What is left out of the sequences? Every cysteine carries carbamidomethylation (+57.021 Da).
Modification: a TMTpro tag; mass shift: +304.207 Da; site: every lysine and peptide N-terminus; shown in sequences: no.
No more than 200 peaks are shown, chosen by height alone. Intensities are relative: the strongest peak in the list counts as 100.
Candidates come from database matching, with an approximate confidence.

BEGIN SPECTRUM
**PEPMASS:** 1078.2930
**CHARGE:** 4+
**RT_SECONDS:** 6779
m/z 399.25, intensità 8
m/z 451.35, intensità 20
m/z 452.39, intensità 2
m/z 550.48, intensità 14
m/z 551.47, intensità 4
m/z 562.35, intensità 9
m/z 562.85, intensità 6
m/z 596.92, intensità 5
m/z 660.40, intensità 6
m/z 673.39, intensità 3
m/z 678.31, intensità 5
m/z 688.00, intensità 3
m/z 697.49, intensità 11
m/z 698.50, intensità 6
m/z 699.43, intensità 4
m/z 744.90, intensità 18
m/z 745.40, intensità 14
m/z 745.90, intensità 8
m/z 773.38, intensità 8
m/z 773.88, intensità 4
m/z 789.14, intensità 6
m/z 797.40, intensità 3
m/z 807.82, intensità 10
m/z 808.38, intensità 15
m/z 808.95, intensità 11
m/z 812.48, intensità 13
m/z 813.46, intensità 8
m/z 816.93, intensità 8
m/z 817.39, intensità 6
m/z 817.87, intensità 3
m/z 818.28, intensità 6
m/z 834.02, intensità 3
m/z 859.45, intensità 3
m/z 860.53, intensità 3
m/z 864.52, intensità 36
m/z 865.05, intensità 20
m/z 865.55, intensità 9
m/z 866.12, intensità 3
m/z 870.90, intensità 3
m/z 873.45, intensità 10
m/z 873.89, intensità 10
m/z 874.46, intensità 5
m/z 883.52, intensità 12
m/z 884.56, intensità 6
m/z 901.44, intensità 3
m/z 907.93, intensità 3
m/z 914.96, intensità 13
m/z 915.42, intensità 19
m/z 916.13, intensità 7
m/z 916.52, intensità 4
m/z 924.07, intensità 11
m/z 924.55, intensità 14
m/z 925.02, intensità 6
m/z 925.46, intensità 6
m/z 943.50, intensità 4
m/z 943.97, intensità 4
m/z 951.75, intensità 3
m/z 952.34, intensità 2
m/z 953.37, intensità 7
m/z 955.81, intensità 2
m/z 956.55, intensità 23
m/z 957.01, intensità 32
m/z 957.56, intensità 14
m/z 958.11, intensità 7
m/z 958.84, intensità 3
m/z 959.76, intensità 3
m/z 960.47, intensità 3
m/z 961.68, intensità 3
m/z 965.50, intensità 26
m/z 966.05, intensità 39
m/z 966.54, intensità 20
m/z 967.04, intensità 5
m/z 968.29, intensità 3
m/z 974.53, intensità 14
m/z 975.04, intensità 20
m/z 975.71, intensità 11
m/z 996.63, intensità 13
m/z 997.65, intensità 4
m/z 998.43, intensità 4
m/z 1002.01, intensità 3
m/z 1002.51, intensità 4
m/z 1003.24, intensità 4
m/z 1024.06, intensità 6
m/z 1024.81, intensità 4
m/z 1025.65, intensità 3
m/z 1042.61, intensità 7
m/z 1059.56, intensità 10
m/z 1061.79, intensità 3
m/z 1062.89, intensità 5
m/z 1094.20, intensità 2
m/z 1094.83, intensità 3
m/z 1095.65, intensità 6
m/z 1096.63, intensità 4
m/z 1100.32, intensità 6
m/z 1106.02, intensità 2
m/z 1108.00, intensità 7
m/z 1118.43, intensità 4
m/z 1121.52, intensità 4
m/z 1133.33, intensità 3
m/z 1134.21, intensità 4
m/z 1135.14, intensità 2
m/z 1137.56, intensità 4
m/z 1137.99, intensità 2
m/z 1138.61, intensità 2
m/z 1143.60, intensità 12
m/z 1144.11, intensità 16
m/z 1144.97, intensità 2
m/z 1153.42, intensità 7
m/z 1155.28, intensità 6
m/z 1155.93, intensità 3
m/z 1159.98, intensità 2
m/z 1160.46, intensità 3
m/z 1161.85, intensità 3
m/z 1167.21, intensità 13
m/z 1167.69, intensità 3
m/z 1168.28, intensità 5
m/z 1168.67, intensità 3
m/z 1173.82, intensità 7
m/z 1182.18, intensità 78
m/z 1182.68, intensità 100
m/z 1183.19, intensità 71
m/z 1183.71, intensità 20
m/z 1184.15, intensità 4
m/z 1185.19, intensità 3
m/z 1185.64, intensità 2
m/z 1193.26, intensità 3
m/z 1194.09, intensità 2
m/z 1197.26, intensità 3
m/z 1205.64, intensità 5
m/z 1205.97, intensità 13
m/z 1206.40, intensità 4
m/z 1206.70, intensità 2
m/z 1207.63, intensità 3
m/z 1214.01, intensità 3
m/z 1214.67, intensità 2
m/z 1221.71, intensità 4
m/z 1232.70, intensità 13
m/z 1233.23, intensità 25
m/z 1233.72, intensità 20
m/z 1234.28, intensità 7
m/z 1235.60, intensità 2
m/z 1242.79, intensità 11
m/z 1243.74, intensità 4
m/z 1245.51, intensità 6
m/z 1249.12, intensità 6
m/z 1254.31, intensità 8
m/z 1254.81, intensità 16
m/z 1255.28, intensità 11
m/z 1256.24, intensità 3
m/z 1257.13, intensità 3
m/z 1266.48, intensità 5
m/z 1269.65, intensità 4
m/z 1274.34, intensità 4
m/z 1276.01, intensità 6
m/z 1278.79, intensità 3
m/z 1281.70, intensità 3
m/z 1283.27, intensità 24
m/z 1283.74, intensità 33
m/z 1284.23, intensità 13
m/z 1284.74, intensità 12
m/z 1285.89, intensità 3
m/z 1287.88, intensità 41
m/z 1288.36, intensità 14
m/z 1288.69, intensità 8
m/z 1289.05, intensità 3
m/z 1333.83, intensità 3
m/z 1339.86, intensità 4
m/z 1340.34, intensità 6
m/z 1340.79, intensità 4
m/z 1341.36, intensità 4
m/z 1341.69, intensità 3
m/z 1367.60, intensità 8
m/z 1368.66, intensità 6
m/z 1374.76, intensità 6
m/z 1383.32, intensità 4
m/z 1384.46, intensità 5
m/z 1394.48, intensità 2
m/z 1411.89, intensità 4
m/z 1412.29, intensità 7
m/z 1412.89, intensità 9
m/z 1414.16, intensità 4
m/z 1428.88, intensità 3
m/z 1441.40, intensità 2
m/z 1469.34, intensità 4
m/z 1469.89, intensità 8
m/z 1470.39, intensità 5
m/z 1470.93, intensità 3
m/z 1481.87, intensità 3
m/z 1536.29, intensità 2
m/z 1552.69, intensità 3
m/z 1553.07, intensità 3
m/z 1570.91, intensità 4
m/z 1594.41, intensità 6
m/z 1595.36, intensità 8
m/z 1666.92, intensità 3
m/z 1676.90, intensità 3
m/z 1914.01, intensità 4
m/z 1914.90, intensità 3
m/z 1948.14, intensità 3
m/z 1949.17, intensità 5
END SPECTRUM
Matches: {"NLQHYYSYDGSLTTPPCTENVHWFVLADFVK": "high, 99%"}
Formula: C187[13C]14H291N43[15N]4O56S | Precursor mass error: -0.2 ppm | Intensity explained: 23% | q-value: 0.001 | Stretches of unproven order: N1-Q3, S7-D9, S11-L12, P15-H22, F24-V25
Assigned peaks: y_17^2+ (1182.18) | b_12-H2O^2+ (864.52) | y_19^2+ (1283.27) | y_1 (451.35) | b_9^2+ (744.90) | y_2 (550.48) | b_14^2+ (974.53) | y_6 (996.63) | b_27^3+ (1167.21) | y_18^2+ (1232.70) | y_4 (812.48) | y_5 (883.52) | y_3 (697.49) | b_13^2+ (924.07) | y_8 (1242.79) | b_12^2+ (873.45) | b_6^2+ (562.35) | b_4^2+ (399.25) | b_10^2+ (773.38) | y_4 M+1 (813.46) | y_3 M+1 (698.50) | y_5 M+1 (884.56) | b_3 (660.40) | y_6 M+1 (997.65) | y_8 M+1 (1243.74) | y_2 M+1 (551.47) | b_4 (797.40) | y_9 (1428.88) | b_5 (960.47) | y_1 M+1 (452.39)

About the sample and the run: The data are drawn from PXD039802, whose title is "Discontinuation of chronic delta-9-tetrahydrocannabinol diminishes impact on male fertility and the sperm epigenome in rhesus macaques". Sample from Macaca mulatta. Experimental condition: run type: fraction series; material: seminal fluid; mixed conditions: pre-THC, moderate THC, heavy THC and post-discontinuation samples plus pooled reference. enzyme=trypsin. Instrument used: Orbitrap Fusion. Expect fragment mass errors of up to 0.5 m/z.